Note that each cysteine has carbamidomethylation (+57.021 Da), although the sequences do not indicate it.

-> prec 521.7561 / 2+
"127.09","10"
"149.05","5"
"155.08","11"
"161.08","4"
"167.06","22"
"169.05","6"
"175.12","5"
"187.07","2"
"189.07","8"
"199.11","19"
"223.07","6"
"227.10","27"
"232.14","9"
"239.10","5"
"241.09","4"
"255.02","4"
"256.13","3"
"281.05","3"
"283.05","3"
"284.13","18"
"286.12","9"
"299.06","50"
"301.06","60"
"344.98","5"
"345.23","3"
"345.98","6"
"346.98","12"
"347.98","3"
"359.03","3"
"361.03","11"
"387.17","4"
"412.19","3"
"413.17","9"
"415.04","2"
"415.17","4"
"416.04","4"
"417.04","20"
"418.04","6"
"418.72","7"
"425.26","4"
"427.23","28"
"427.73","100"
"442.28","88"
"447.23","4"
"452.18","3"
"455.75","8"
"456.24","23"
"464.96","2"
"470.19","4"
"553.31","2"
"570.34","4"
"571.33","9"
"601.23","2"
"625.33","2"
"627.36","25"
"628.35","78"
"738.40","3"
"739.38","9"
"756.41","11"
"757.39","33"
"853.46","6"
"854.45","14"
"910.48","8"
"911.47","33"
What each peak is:
127.09,int GP-CO
155.08,int GP
161.08,a2
175.12,y1
187.07,int EG
189.07,b2
199.11,int PE-CO
227.10,int PE
232.14,y2
284.13,int GPE
286.12,b3
345.23,y3
387.17,a4
413.17,int PEGQ(+0.98)
415.17,b4
418.72,y8-H2O++
425.26,y4-NH3
427.73,y8++
442.28,y4
447.23,y9-H2O++
456.24,y9++
571.33,y5
601.23,b6
628.35,y6
739.38,y7-H2O
757.39,y7
854.45,y8
911.47,y9
Peptide matches:
- MGPEGQ(+0.98)PLGR [very high]
Formula: C43H71N13O15S; Calculated mass: 1041.4913 Da; Precursor error: +6.1 ppm; Bonds covered: 9 of 9; Organism: Homo sapiens; Precursor neutral mass: 1041.498 Da; Order not shown by the fragments: none

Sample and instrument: Organism: Homo sapiens. Fragmentation: HCD.